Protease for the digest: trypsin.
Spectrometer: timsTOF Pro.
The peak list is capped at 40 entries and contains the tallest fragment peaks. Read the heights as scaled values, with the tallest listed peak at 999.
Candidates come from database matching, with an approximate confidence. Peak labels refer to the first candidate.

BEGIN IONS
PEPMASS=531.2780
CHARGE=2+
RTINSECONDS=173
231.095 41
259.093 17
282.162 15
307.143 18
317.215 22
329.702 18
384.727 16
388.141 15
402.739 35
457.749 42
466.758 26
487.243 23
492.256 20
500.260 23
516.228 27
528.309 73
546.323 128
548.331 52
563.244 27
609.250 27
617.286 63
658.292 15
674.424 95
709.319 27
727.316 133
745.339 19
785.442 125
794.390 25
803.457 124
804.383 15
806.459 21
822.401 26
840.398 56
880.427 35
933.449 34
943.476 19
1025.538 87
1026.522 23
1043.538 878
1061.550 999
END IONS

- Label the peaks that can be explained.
  - y3 +IGK, 317.215
- y5 +TQ, 546.323
- y6 +K, 674.424
- y7 +E, 803.457
- y8++ +E, 466.758
- b2 +EE, 259.093
- b3 +E, 388.141
- b4 +K, 516.228
- b5 +T, 617.286
- b6 +Q, 745.339
- y5-H2O, 528.309
- y7-H2O, 785.442
- y8-H2O++, 457.749
- b6-H2O, 727.316
- b7-H2O, 840.398
- a2, 231.095
- precursor, 1061.550

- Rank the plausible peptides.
  #1 EEEKTQIGK, high, 99%

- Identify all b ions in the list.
  b2, b3, b4, b5 and b6.

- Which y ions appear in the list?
  y3, y5, y6, y7 and y8.

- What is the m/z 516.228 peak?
  m/z 516.228 is labelled b4, which refers to the first 4 residues (EEEK), charge 1+.